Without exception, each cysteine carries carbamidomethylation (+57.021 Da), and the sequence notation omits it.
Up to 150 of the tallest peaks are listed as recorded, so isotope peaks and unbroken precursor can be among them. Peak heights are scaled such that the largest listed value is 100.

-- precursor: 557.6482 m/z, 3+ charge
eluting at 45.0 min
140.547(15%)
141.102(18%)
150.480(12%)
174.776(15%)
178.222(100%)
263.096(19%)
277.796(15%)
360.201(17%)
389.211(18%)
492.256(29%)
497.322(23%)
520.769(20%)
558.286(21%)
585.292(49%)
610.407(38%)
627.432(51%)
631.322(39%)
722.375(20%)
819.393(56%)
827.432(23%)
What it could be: {"RLQVLK[GG]STGDVAGGR": "probable"}
Modified residues: a diglycine remnant of ubiquitin on K6
Formula: C69H123N25O23
Intensity explained: 29%
Cleavages seen: 5 of 14
Species: Homo sapiens
Neutral mass: 1669.923 Da
Assigned peaks:
| m/z | ion |
|---|---|
| 819.393 | y9 |
| 631.322 | y7 |
| 610.407 | b5 |
| 497.322 | b4 |
| 360.201 | y4 |

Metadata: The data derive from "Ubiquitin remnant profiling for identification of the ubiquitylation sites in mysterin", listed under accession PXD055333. This one is from Homo sapiens. The sample: strain: HEK293T; material: cells; genotype: mysterin RING finger and RZ finger mutant (H4014N/H4509A) overexpression; extract: K-ε-GG ubiquitin remnant peptide enrichment. Proteins were digested with trypsin. Setup: Orbitrap Fusion Lumos, HCD.